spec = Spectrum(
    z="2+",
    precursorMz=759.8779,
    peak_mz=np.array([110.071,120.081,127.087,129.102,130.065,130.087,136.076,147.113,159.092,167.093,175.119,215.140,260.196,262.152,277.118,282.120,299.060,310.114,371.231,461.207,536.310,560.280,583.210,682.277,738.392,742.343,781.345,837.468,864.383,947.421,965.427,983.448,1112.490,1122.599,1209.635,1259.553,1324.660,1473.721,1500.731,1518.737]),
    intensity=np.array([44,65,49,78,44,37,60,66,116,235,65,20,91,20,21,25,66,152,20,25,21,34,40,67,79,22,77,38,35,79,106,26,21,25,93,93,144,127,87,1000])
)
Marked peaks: y1 at 147.113; y2 at 260.196; y4 at 536.310; y7 at 837.468; y10 at 1122.599; y11 at 1209.635; y12 at 1324.660; b2 at 310.114; b5 at 583.210; b6 at 682.277; b7 at 781.345; b9 at 983.448; b11 at 1259.553; y1-H2O at 129.102; y1-NH3 at 130.087; y3-H2O at 371.231; b8-H2O at 864.383; b9-H2O at 965.427; b10-H2O at 1112.490; a1 at 167.093; a2 at 282.120; prec at 1518.737; internal FE at 277.118; imm. H at 110.071; imm. F at 120.081
Match: H[+57.0215]DSGEVVTTFELK (moderate) or [+57.0215]-HDSGEVVTTFELK (very low)
Source protein: Aconitate hydratase B (acnB, Q9I2V5)
Position in protein: 319-331
Taxon: Pseudomonas aeruginosa
Neutral mass: 1517.741 Da

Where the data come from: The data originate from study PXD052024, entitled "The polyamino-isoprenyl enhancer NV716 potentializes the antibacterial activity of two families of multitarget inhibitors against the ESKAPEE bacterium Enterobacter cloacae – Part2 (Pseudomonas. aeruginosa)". Material from Pseudomonas aeruginosa BWHPSA046 was analysed. Recorded for this sample: strain: PAO1; material: total cell lysate; extract: streptavidin enrichment of desthiobiotin-clicked proteins. Proteins were cut into peptides with trypsin. Run on Q Exactive Plus. The software merged each recognised isotope cluster into one peak at charge 1.